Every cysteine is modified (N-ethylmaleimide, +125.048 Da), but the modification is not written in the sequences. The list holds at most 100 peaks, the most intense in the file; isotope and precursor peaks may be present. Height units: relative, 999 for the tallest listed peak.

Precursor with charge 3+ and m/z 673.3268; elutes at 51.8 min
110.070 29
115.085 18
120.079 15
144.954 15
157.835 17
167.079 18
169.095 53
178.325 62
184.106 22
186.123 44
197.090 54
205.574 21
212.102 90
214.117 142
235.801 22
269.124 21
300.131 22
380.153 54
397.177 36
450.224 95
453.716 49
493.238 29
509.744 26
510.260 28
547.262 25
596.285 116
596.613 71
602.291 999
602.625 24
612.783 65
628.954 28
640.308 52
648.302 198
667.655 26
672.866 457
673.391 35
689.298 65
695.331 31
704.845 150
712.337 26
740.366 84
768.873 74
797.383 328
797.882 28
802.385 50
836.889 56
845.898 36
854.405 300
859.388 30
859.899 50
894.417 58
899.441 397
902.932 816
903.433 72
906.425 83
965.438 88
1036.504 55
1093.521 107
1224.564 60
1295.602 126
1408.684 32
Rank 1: VNPNGGAIAMGHPLGCTGAR, secure
Elemental formula: C84H136N28O26S2
Share of listed intensity explained: 76%
Bond coverage: 14 of 19
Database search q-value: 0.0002
Order not shown by the fragments: G15-R20
Fragment ions: 602.291 is y18(3+), 902.932 is y18(2+), 899.441 is y8, 797.383 is y16(2+), 854.405 is y17(2+), 648.302 is y12(2+), 704.845 is y13(2+), 214.117 is b2, 1295.602 is y12, 1093.521 is y10, 450.224 is y8(2+), 212.102 is NP internal, 740.366 is y14(2+), 768.873 is y15(2+), 903.433 is y18(2+) iso1, 612.783 is y11(2+), 689.298 is y6, 1224.564 is y11, 894.417 is y18-NH3(2+), 1036.504 is y9, 197.090 is b2-NH3, 640.308 is y19(3+), 802.385 is y7, 186.123 is a2, 845.898 is y17-NH3(2+), 1408.684 is y13, 110.070 is immonium H, 797.882 is y16(2+) iso1, 509.744 is y9-H2O(2+), 667.655 is parent-NH3(3+), 547.262 is y10(2+), 602.625 is y18(3+) iso1, 300.131 is NGGA internal, 184.106 is NP-CO internal, 269.124 is PNG internal

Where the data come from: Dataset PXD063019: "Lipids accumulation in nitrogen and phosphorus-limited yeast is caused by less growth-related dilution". Species in the dataset: Yarrowia lipolytica and Rhodotorula toruloides. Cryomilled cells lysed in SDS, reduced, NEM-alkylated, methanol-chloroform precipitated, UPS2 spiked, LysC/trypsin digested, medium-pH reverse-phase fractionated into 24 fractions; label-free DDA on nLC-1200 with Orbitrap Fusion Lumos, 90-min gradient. Sample conditions: strain: IFO0880; material: cells; method: label-free data-dependent acquisition, Orbitrap Fusion Lumos. The protease here was trypsin. Ion dissociation was performed by HCD.